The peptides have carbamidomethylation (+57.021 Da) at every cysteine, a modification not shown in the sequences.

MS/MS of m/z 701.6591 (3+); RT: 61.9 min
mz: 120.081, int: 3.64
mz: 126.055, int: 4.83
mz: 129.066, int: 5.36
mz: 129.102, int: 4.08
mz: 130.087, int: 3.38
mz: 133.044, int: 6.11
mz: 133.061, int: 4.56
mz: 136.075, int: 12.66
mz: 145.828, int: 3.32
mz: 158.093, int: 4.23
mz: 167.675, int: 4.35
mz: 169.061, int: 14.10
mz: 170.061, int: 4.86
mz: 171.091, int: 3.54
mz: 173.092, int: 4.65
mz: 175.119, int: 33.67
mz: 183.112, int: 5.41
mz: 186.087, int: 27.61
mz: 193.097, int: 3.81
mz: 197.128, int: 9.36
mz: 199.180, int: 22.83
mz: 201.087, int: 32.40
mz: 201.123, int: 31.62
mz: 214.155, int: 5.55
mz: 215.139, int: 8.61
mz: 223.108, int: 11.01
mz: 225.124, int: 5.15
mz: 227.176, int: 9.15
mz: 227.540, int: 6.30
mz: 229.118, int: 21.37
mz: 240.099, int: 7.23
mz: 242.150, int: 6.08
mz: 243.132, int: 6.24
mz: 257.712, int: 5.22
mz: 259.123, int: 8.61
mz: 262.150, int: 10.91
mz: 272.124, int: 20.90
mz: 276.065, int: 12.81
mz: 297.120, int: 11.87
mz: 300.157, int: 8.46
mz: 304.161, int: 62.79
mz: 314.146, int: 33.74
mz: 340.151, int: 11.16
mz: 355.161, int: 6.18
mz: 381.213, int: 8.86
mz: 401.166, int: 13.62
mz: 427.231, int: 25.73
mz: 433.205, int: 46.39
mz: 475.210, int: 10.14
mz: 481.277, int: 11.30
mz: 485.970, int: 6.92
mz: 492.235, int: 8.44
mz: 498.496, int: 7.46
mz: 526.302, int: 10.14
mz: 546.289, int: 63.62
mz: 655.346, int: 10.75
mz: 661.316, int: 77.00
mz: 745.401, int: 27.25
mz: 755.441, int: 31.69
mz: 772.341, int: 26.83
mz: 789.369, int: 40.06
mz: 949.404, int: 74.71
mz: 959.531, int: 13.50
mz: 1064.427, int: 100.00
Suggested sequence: GQQLVEAAEIDCQDLEER
Confidence: 99%
Elemental formula: C85H139N25O35S
Precursor error: -1.5 ppm
Backbone bonds with an ion: 13 of 17
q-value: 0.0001
Measured neutral mass: 2101.955 Da
Peak annotations: 175.119 is y1; 304.161 is y2; 433.205 is y3; 546.289 is y4; 661.316 is y5; 789.369 is y6; 949.404 is y7; 475.210 is y7++; 1064.427 is y8; 186.087 is b2; 314.146 is b3; 427.231 is b4; 526.302 is b5; 655.346 is b6; 772.341 is y6-NH3; 169.061 is b2-NH3; 297.120 is b3-NH3; 158.093 is a2; 173.092 is int EA-CO; 201.087 is int EA; 201.123 is int VE-CO; 214.155 is int QL-CO; 215.139 is int EI-CO; 225.124 is int EI-H2O; 229.118 is int VE; 242.150 is int QL; 243.132 is int EI; 272.124 is int EAA; 276.065 is int DC; 300.157 is int VEA; 401.166 is int EAAE; 133.044 is Imm-C(cam)

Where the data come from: For digestion, trypsin was used. The instrument was Q Exactive.